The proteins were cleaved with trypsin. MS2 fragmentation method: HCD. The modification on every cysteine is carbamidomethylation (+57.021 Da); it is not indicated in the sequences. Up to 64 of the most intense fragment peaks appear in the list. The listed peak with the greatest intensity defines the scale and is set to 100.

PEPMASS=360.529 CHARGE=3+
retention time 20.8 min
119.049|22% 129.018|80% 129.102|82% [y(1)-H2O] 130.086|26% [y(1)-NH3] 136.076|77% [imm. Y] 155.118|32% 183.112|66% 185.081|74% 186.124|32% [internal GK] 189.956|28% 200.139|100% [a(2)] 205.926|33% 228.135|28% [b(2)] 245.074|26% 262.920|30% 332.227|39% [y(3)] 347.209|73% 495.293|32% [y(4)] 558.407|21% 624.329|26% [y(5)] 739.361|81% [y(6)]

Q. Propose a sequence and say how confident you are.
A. INLDEYGKK (prob. 99%)

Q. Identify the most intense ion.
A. What appears at m/z 200.139 is a(2), namely the first 2 residues (IN), charge 1+, minus CO.

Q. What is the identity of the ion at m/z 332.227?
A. The ion y(3) accounts for m/z 332.227: the last 3 residues (GKK), charge 1+.

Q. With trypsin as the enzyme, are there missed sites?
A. Yes; the enzyme missed 1, after K8.